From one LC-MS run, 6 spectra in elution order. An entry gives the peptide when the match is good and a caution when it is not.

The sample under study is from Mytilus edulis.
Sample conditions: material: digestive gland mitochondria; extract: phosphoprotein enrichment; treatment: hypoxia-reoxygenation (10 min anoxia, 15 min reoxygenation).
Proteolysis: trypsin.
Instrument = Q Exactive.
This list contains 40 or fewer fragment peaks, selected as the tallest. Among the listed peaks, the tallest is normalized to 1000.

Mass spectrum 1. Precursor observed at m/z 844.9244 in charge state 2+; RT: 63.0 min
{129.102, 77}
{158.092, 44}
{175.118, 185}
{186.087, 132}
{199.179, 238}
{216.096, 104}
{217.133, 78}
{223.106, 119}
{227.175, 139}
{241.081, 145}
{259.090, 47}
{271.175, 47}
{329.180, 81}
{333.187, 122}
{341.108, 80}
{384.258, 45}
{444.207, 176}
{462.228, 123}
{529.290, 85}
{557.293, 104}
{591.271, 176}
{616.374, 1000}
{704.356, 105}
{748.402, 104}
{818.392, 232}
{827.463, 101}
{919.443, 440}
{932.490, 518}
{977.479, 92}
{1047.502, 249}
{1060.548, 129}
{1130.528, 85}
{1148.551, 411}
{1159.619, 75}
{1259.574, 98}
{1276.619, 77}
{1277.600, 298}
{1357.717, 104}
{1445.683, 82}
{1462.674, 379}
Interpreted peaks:
158.092 → y1-17
175.118 → y1
186.087 → int(GQ)
199.179 → a2
216.096 → int(TN)
227.175 → b2
241.081 → int(EE-18)
259.090 → int(EE)
329.180 → int(TNL)
333.187 → y3
462.228 → y4
591.271 → y5
704.356 → y6
818.392 → y7
919.443 → y8
1047.502 → y9
1130.528 → y10-18
1148.551 → y10
1259.574 → y11-18
1277.600 → y11
1462.674 → y13
Assignment: ILGQQ(+0.98)TQTNLEETGR
Estimated confidence: 80%
Not ruled out: ILGQ(+0.98)QTQTNLEETGR, 20%
The doubt is over which residue is modified.
Protein match: ATP synthase subunit alpha (MEDL_55948, A0A8S3UNN8)
Protein's organism: Mytilus edulis
Measured neutral mass: 1687.834 Da

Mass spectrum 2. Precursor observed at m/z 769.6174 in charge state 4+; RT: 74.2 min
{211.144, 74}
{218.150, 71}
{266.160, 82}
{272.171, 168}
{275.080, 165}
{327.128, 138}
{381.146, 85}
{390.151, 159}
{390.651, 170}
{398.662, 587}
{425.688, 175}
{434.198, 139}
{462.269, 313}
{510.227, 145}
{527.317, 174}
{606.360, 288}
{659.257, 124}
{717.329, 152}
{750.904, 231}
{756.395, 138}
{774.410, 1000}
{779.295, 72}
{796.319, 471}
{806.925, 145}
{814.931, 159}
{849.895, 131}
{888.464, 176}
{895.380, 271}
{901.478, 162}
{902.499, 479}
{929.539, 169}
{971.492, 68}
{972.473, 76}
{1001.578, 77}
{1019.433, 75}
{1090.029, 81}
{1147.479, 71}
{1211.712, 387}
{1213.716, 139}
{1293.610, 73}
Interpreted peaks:
211.144 → int(PL)
218.150 → y2
266.160 → b2
390.151 → b7-17^2
390.651 → b7-17^2+i
398.662 → b7^2
462.269 → y4
510.227 → b4
606.360 → y11^2
750.904 → y14^2
756.395 → y7-18
774.410 → y7
779.295 → b7-17
796.319 → b7
814.931 → y15^2
888.464 → y16^2
895.380 → b8
902.499 → y8
1001.578 → y9
1090.029 → y20^2
1211.712 → y11
Assignment: HKEDGNDVSNSDFQDSSPLVKPNTPFAK picked at isotope +2
Estimated confidence: 85%
Not ruled out: none of these, 15%
Modifications: none
Protein match: Anion exchange protein (MEDL_18533, A0A8S3R493)
Protein's organism: Mytilus edulis
Measured neutral mass: 3074.440 Da (M+2 peak)

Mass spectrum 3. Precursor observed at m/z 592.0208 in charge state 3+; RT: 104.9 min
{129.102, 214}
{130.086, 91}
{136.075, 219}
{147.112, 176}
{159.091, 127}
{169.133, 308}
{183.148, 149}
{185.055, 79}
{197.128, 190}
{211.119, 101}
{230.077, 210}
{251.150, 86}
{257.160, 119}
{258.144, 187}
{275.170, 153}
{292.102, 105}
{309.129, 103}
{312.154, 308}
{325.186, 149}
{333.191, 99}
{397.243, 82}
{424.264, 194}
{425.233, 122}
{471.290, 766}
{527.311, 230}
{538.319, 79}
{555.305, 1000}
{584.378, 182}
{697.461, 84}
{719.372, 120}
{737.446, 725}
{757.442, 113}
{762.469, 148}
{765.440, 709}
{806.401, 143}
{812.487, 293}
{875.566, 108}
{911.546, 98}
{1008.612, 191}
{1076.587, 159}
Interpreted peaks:
129.102 → y1-18
130.086 → y1-17
147.112 → y1
169.133 → int(PV-28)
197.128 → int(PV)
211.119 → b2-17
257.160 → y2-18
258.144 → y2-17
275.170 → y2
312.154 → int(PVD)
325.186 → int(PVQ)
424.264 → b4
471.290 → y4
527.311 → a5
538.319 → int(PVDIL)
555.305 → b5
584.378 → y5
697.461 → y6
737.446 → a7
765.440 → b7
812.487 → y7
911.546 → y8
1008.612 → y9
1076.587 → b10
Assignment: ARPVMPLPVDILPVQK picked at isotope +1
Estimated confidence: 99%
Not ruled out: n/a
Modifications: none
Protein match: Small ribosomal subunit protein uS9m (MEDL_66550, A0A8S3VC88)
Protein's organism: Mytilus edulis
Measured neutral mass: 1773.041 Da (M+1 peak)

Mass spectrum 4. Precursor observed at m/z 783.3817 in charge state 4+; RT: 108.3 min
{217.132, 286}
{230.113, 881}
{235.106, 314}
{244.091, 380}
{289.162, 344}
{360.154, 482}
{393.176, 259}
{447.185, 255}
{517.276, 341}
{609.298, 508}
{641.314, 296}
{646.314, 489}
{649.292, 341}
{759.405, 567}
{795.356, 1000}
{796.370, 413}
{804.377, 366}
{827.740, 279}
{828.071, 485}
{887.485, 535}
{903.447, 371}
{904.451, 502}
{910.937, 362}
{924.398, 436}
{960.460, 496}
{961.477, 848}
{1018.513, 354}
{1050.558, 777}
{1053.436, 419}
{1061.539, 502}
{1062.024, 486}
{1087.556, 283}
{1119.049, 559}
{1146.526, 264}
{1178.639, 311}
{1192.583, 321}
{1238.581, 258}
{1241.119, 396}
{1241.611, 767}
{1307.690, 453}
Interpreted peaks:
230.113 → b2
235.106 → int(YA)
244.091 → int(NE)
289.162 → y2
360.154 → int(PFD)
393.176 → b3
447.185 → b4-17
517.276 → y4
641.314 → y15^3
646.314 → y5
649.292 → b6
759.405 → y6
827.740 → y20^3
828.071 → y20^3+i
887.485 → y7
904.451 → y14^2
961.477 → y15^2
1050.558 → y8
1061.539 → y17^2
1119.049 → y18^2
1178.639 → y9
1192.583 → y19^2
1241.119 → y20^2
1241.611 → y20^2+i
1307.690 → y10
Assignment: TQYAANPFDSINEEEIEKYKIEVENR picked at isotope +1
Estimated confidence: 99%
Not ruled out: n/a
Modifications: none
Protein match: ADD (MEDL_12448, A0A8S3QPR8)
Protein's organism: Mytilus edulis
Measured neutral mass: 3129.498 Da (M+1 peak)

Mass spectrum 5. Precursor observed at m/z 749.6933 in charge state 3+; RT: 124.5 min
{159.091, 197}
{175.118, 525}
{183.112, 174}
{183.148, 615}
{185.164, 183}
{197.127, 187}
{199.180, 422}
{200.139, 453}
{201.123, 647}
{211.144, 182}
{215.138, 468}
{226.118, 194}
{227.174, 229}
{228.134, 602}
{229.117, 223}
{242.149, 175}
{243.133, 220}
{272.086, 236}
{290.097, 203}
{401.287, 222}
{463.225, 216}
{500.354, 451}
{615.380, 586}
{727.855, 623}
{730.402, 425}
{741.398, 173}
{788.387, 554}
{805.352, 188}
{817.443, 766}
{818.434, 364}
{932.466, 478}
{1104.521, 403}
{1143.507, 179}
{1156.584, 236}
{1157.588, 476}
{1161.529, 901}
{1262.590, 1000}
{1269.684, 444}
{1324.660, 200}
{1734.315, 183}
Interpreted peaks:
175.118 → y1
183.148 → int(PL-28)
197.127 → int(LT-18)
199.180 → int(IL-28)
201.123 → int(DL-28)
211.144 → int(PL)
215.138 → int(LT)
227.174 → int(IL)
229.117 → int(DL)
243.133 → int(LE)
272.086 → b3-18
290.097 → b3
401.287 → y3
500.354 → y4
615.380 → y5
727.855 → y14-18^2
730.402 → y6
817.443 → y7
932.466 → y8
1104.521 → y10
1161.529 → y11
1262.590 → y12
Assignment: SSDLELEPLTGGDDSDDVILR picked at isotope +1
Estimated confidence: 99%
Not ruled out: n/a
Modifications: none
Protein match: receptor protein-tyrosine kinase (MEDL_3471, A0A8S3PYB7)
Protein's organism: Mytilus edulis
Measured neutral mass: 2246.058 Da (M+1 peak)

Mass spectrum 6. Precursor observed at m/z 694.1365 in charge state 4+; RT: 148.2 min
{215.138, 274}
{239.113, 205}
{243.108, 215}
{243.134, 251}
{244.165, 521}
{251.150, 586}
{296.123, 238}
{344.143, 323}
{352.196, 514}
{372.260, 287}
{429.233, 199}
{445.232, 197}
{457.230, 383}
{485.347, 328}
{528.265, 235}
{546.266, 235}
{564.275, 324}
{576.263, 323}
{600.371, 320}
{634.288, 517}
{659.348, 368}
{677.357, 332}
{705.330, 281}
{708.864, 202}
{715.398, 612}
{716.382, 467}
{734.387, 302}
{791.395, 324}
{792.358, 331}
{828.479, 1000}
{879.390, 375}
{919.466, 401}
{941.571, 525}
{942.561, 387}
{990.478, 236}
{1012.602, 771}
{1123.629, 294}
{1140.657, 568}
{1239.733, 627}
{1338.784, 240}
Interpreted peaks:
215.138 → int(TL)
239.113 → int(HT)
243.108 → int(GGQ)
243.134 → int(LE)
244.165 → y2
251.150 → b2
344.143 → int(IDD)
352.196 → b3
372.260 → y3
445.232 → int(TTLE)
457.230 → int(IIDD)
485.347 → y4
546.266 → b5-18
564.275 → b5
600.371 → y5
659.348 → b6-18
677.357 → b6
708.864 → b14-18^2
715.398 → y6
716.382 → b7-18
734.387 → b7
791.395 → b8
828.479 → y7
919.466 → b9
941.571 → y8
1012.602 → y9
1123.629 → y10-17
1140.657 → y10
1239.733 → y11
1338.784 → y12
Assignment: IHTPDLGGQATTLEVVQAIIDDIKPK picked at isotope +1
Estimated confidence: 99%
Not ruled out: n/a
Modifications: none
Measured neutral mass: 2772.517 Da (M+1 peak)